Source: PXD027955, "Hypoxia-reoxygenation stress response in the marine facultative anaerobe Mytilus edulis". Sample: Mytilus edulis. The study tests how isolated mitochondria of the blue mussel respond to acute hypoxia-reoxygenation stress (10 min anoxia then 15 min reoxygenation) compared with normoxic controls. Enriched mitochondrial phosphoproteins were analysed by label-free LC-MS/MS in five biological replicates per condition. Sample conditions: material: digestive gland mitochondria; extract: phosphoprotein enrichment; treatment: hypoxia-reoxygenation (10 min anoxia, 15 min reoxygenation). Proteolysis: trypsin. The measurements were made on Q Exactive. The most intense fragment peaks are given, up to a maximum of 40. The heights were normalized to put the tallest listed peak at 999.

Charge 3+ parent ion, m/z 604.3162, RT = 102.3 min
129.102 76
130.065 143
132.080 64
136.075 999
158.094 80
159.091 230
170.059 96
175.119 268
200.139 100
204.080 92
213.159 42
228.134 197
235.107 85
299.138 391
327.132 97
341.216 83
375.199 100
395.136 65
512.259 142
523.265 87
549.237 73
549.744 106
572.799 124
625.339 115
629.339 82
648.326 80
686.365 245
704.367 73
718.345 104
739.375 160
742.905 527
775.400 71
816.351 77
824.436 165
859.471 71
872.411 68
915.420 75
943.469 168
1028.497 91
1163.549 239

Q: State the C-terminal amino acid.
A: Arginine, R.

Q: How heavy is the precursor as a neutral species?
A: With 1.00728 as the proton mass, (m/z − 1.00728) × 3 = 1809.927 Da.

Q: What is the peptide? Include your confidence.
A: YYLNLVLVDEEERR
Reliability: 99%

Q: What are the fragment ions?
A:
y1 175.119
y5 718.345
y8(2+) 523.265
y9(2+) 572.799
y10(2+) 629.339
y11(2+) 686.365
y12(2+) 742.905
y13(2+) 824.436
b2 327.132
y1-NH3 158.094
y6-NH3 816.351
y7-NH3 915.420
y8-NH3 1028.497
a2 299.138
internal LN-CO 200.139
internal LV 213.159
internal LN 228.134
internal LNL 341.216
imm Y 136.075

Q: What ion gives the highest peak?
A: The peak at m/z 136.075 is imm Y: the immonium ion of tyrosine.

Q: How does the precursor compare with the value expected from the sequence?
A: Calculated m/z: 604.3160; error: +0.4 ppm.

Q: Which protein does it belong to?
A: VPS26 (MEDL_38990, A0A8S3SWG4), residues 277 to 290; number of other genes with the same peptide: 1.